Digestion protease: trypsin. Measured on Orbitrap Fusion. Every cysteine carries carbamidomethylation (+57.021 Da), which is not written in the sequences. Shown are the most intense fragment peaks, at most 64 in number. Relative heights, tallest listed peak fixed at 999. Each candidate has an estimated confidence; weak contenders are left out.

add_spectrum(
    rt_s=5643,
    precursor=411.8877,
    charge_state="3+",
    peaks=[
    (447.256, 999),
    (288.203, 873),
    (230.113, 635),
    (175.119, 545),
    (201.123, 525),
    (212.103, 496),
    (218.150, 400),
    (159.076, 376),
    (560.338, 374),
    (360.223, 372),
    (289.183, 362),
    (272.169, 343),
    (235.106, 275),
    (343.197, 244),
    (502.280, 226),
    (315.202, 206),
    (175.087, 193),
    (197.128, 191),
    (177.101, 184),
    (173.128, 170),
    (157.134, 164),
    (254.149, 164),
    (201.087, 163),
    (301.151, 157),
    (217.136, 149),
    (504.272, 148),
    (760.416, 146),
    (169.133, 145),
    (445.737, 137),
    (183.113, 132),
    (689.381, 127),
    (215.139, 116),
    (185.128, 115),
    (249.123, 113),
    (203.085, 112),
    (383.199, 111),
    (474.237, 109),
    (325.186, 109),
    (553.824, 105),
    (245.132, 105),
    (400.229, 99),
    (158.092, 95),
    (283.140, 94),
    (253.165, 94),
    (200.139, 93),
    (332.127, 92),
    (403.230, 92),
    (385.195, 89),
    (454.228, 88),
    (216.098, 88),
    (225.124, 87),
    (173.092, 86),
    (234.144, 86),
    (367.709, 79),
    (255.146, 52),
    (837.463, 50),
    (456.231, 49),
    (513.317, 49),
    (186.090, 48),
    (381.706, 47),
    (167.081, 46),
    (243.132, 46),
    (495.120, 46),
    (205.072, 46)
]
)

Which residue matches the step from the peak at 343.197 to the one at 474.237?
The difference is 131.040, which corresponds to methionine (M), residue mass 131.040.

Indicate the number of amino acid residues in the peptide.
Its length is 13 residues.

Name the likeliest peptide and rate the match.
ASALMAELSAAAK (prob. 0.99)

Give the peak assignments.
157.134 (internal-AL-CO); 159.076 (b_2); 173.092 (internal-AE-CO); 185.128 (internal-AL); 200.139 (y_2-H2O); 201.087 (internal-AE); 201.123 (y_2-NH3); 203.085 (internal-MA); 212.103 (b_3-H2O); 215.139 (internal-EL-CO); 217.136 (internal-LM-CO); 218.150 (y_2); 225.124 (internal-EL-H2O); 230.113 (b_3); 243.132 (internal-EL); 245.132 (internal-LM); 289.183 (y_3); 301.151 (internal-SAAA); 315.202 (a_4); 325.186 (b_4-H2O); 332.127 (internal-MAE); 343.197 (b_4); 360.223 (y_4); 447.256 (y_5); 456.231 (b_5-H2O); 474.237 (b_5); 560.338 (y_6); 689.381 (y_7); 760.416 (y_8)

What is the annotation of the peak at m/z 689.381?
m/z 689.381 is assigned as y_7, that is, the last 7 residues (ELSAAAK), charge 1+.